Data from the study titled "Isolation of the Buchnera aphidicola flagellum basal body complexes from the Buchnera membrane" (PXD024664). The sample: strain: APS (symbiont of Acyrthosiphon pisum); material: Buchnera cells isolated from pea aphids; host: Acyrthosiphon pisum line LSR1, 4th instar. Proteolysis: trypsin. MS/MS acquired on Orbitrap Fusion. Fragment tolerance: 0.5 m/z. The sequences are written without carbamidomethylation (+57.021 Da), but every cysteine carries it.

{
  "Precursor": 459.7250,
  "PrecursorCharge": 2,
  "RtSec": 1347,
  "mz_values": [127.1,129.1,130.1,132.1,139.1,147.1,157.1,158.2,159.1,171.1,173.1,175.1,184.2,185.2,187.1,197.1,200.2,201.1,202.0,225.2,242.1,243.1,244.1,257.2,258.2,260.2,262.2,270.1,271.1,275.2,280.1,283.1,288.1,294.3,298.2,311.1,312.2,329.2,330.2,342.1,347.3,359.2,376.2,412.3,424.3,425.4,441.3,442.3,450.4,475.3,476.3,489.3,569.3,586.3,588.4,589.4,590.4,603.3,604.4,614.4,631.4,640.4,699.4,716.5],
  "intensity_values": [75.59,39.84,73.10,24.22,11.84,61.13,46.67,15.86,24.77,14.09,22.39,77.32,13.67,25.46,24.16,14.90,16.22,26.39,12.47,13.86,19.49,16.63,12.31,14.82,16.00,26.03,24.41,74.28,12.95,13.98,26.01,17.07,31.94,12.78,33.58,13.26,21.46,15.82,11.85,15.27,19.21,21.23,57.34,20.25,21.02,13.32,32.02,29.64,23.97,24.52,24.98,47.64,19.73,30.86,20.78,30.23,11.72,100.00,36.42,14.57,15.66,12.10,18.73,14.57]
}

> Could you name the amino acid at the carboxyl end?
Arginine (R).

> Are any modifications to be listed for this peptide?
No.

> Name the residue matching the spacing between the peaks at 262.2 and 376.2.
The spacing comes out at 114.0. That corresponds to asparagine (N), residue mass 114.0.

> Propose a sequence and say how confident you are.
EWNLNSR
Confidence in the match: 99%

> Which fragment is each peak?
{"y1-H2O+": 157.1, "Imm-W": 159.1, "y1+": 175.1, "y2+": 262.2, "a2+": 288.1, "b2-H2O+": 298.2, "y3+": 376.2, "y4+": 489.3, "y5+": 603.3, "y5+ 13C": 604.4}

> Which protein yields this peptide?
Argininosuccinate synthase (argG, P57158), residues 151 to 157.

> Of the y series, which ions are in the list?
y1, y2, y3, y4 and y5.

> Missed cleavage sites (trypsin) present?
Zero.